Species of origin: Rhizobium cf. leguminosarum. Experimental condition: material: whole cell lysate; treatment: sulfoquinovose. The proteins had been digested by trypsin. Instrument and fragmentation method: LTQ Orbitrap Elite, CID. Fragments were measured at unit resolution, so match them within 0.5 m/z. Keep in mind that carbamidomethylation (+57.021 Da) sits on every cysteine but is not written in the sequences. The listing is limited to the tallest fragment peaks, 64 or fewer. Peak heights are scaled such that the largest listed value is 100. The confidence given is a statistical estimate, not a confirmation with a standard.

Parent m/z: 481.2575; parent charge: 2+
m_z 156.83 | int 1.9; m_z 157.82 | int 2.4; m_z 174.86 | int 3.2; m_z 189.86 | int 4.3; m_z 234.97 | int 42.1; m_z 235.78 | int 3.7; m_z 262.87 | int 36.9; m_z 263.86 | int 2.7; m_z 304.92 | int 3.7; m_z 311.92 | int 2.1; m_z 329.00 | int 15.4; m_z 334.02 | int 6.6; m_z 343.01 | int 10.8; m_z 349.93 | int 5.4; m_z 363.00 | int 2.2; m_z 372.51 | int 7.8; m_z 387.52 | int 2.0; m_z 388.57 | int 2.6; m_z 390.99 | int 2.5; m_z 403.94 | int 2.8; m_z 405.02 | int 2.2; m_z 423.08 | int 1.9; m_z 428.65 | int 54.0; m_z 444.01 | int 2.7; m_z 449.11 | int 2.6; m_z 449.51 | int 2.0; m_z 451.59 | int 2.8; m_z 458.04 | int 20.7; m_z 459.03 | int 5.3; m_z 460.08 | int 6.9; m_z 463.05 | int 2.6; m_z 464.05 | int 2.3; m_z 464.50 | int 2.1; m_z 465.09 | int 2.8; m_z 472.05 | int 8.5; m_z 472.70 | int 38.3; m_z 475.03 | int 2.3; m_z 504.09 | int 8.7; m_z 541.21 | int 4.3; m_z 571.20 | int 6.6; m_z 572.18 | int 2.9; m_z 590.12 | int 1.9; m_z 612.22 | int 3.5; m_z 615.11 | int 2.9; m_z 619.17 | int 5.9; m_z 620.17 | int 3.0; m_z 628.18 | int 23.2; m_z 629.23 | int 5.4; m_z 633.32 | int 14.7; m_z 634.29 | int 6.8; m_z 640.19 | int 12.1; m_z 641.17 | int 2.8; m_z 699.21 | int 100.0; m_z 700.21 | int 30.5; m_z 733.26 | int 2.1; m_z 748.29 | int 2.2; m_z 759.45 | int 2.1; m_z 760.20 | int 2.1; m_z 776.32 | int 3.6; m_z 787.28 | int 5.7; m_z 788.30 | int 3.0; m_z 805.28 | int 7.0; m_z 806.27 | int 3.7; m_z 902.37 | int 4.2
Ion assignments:
343.01: y3
458.04: y4
571.20: y5
628.18: y6
699.21: y7
262.87: b2
334.02: b3
390.99: b4
504.09: b5
619.17: b6
787.28: b8
234.97: a2
472.05: p-H2O++
459.03: y4 isotope
572.18: y5 isotope
620.17: b6 isotope
629.23: y6 isotope
700.21: y7 isotope
788.30: b8 isotope
Candidate: YVAGLDPAR, probability 99%
Molecular formula: C43H68N12O13 | Precursor error: -2.5 ppm | Matched intensity: 55% | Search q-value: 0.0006 | Observed mass: 960.500 Da | Residues the ladder does not order: Y1-V2, P7-A8